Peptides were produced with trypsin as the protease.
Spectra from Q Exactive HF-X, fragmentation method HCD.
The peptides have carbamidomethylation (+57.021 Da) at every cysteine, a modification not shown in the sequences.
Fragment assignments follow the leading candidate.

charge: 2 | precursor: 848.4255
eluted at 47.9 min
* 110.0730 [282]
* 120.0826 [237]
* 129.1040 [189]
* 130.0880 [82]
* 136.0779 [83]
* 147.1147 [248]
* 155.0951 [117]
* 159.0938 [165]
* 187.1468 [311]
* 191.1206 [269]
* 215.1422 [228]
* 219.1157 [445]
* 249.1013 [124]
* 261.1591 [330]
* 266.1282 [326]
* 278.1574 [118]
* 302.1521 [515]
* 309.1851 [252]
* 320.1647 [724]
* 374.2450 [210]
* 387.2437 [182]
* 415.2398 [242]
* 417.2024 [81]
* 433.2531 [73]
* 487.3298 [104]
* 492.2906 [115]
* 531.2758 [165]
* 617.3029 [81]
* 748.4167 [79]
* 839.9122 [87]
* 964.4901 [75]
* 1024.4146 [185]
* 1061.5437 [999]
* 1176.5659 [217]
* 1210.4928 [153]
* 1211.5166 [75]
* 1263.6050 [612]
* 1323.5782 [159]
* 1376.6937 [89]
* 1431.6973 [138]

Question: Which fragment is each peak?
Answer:
1061.5437 y9
320.1647 b3
1263.6050 y11
302.1521 b3-H2O
219.1157 b2
187.1468 internal-TI-CO
191.1206 a2
147.1147 y1
415.2398 b4-H2O
120.0826 imm(F)
215.1422 internal-TI
1176.5659 y10
129.1040 y1-H2O
531.2758 y9(2+)
278.1574 y2
492.2906 y4
1376.6937 y12
839.9122 parent-NH3(2+)
130.0880 y1-NH3
417.2024 internal-TISD
617.3029 b6-H2O
748.4167 y6
964.4901 y8
433.2531 b4

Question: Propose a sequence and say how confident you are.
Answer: AFTISDPSEQQTLMK
Confidence in the match: very strong

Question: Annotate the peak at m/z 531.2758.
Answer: m/z 531.2758 is identified as y9(2+), representing the last 9 residues (PSEQQTLMK), charge 2+.

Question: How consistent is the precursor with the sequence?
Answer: Referenced to the computed m/z of 848.4165, the error is +10.6 ppm.